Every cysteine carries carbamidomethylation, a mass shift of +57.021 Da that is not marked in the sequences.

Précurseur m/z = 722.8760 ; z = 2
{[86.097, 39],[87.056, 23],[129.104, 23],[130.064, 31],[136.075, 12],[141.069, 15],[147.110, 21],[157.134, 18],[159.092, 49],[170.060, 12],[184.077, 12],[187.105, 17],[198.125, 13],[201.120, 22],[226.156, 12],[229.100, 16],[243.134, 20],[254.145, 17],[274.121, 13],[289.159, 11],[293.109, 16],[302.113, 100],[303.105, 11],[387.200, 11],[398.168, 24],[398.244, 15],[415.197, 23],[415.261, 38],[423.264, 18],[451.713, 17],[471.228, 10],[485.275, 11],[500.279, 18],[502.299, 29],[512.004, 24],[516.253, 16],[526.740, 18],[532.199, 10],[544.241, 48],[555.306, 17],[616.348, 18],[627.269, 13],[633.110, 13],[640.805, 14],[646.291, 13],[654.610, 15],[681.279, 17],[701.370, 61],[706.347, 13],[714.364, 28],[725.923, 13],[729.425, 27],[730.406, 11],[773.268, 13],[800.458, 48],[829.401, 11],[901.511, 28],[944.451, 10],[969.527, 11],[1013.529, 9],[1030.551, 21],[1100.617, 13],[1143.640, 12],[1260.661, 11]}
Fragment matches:
147.110  y1+ +K
415.261  y3+ +PK(carb)
502.299  y4+ +S
616.348  y5+ +N
729.425  y6+ +I
800.458  y7+ +A
901.511  y8+ +T
1030.551  y9+ +E
1143.640  y10+ +I
302.113  b2+ +WD
415.197  b3+ +I
544.241  b4+ +E
829.401  b7+ +TAI
398.244  y3-NH3+
485.275  y4-NH3+
1013.529  y9-NH3+
627.269  b5-H2O+
640.805  b11-H2O++
274.121  a2+
387.200  a3+
714.364  precursor-NH3++
243.134  internal-IE
86.097  imm L/I
87.056  imm N
159.092  imm W
Best match: WDIETAINSPK(carb)K, probability 90%
Modified residues: carbamylation on K11; Formula: C64H101N17O21; Backbone bonds with an ion: 9 of 11; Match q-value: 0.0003; Residues whose order the peaks leave open: W1-D2, P10-K11

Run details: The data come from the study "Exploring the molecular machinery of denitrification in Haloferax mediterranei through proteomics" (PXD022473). This sample is of Haloferax mediterranei ATCC 33500 origin. Membrane pellet solubilised with Triton X-100, enriched by DEAE-Sepharose then Q-Sepharose; TCA precipitation, reduction, alkylation, trypsin in-solution digestion, C18 desalting; Agilent 1290 LC with AdvanceBio peptide mapping column, 6550 QTOF, positive ESI, Auto MS/MS top 20. Conditions of this sample: strain: R-4 (ATCC 33500); material: membrane fraction (detergent micelles); genotype: wild type; treatment: anaerobic with 50 mM nitrate (denitrifying); time: 6 days anaerobic incubation; medium: 20% salt water with 0.5% yeast extract; extract: Triton X-100 solubilised membrane proteins; method: reversed-phase peptide LC, positive ESI QTOF, Auto MS/MS. enzyme=trypsin. The data were collected using CID fragmentation.